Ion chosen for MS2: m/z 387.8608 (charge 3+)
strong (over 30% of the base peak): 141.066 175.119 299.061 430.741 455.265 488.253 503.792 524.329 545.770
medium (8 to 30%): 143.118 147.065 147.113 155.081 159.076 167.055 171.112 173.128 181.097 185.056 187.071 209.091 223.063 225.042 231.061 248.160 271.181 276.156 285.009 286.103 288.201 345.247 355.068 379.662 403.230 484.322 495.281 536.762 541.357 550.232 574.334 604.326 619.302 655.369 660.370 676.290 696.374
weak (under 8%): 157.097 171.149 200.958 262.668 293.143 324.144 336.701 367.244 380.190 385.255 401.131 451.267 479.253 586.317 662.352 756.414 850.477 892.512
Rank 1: ADDSTMPIRR - 99%
Molecular formula: C46H80N16O17S; Monoisotopic mass: 1160.5608 Da; Precursor error: -0.2 ppm; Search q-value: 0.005; Protein match: Heterochromatin protein 1-binding protein 3 (Hp1bp3, Q6P747); Protein's organism: Rattus norvegicus; Precursor neutral mass: 1160.561 Da; Stretches of unproven order: S4-T5, P7-R9
Fragment annotation: y7²⁺ (430.741), y8²⁺ (488.253), y1 (175.119), y9²⁺ (545.770), y4-NH3 (524.329), y4 (541.357), a2 (159.076), y4²⁺ (271.181), b2 (187.071), y9-H2O²⁺ (536.762), y5-NH3 (655.369), y4-NH3²⁺ (262.668), y8-H2O²⁺ (479.253), y5²⁺ (336.701), internal PIR (367.244), y6-NH3 (756.414)

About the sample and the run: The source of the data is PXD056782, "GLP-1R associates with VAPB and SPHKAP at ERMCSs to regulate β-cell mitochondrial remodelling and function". The sample was sourced from Rattus norvegicus. Sample details: material: beta cell line (insulinoma cells); extract: anti-FLAG co-immunoprecipitate, on-bead tryptic digest. Enzymatic digestion was performed using trypsin. Instrument: Q Exactive (fragmentation by HCD).